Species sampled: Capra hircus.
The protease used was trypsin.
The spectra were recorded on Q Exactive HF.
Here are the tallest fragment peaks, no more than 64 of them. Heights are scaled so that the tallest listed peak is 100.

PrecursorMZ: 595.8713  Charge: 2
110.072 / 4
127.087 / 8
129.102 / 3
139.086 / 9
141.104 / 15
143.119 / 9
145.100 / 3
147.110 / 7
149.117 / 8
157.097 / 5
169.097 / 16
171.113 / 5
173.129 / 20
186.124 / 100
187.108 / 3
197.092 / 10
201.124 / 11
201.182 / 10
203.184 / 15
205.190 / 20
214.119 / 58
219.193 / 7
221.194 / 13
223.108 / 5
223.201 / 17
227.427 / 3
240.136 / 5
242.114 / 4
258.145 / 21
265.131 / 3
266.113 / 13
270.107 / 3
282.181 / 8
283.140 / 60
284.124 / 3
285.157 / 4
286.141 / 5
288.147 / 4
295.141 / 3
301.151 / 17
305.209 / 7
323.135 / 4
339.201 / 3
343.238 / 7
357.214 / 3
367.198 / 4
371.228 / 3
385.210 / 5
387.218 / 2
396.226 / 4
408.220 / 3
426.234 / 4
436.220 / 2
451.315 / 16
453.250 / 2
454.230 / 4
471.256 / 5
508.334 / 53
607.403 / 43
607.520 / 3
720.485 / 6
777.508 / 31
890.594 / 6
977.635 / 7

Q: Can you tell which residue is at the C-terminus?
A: Lysine (K)

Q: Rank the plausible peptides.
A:
1) NVSIGIVGK(+304.21) (confidence 99%)

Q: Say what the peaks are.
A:
129.102 internal-VG-CO
143.119 internal-IG-CO
157.097 internal-VG
169.097 internal-VS-H2O
171.113 internal-IG
173.129 internal-SI-CO
186.124 a2
187.108 internal-VS
197.092 b2-NH3
201.124 internal-SI
214.119 b2
258.145 internal-SIG
283.140 b3-H2O
284.124 b3-NH3
301.151 b3
305.209 intact tag
357.214 internal-VSIG
371.228 internal-SIGI
396.226 b4-H2O
451.315 y1
453.250 b5-H2O
454.230 b5-NH3
471.256 b5
508.334 y2
607.403 y3
720.485 y4
777.508 y5
890.594 y6
977.635 y7